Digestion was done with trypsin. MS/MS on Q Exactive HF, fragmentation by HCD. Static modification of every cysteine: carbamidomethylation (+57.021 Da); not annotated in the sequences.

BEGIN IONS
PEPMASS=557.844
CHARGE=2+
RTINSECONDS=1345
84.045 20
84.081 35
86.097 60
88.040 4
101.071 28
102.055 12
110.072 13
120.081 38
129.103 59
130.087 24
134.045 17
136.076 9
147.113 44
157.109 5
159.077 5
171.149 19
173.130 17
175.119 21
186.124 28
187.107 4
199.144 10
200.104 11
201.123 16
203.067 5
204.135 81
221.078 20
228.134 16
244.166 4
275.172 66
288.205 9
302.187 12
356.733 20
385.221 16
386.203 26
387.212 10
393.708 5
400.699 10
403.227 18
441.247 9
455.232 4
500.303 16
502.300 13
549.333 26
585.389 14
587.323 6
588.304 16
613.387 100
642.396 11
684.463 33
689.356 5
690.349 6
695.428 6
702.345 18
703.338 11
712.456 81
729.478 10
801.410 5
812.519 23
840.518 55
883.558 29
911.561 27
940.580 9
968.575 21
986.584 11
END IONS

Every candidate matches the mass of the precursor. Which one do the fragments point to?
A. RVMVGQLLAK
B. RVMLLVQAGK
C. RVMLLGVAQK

The answer is RVMLLVQAGK, option B. b and y ions matched in the spectrum: 3 for A, 12 for B and 8 for C.

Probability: 0.99
Assignments: {"613.387": "b5", "712.456": "b6", "204.135": "y2", "275.172": "y3", "86.097": "Imm-L/I", "129.103": "y1-H2O", "840.518": "b7", "147.113": "y1", "84.081": "Imm-K-NH3", "684.463": "a6", "883.558": "a8", "186.124": "y2-H2O", "101.071": "Imm-Q", "911.561": "b8", "386.203": "y4-NH3", "549.333": "prec-NH3 2+", "130.087": "y1-NH3", "812.519": "a7", "968.575": "b9", "84.045": "Imm-Q-NH3", "356.733": "b6 2+", "403.227": "y4", "228.134": "VQ internal", "385.221": "y4-H2O", "500.303": "b4", "585.389": "a5", "502.300": "y5", "200.104": "QA internal", "940.580": "a9", "695.428": "b6-NH3", "187.107": "y2-NH3"}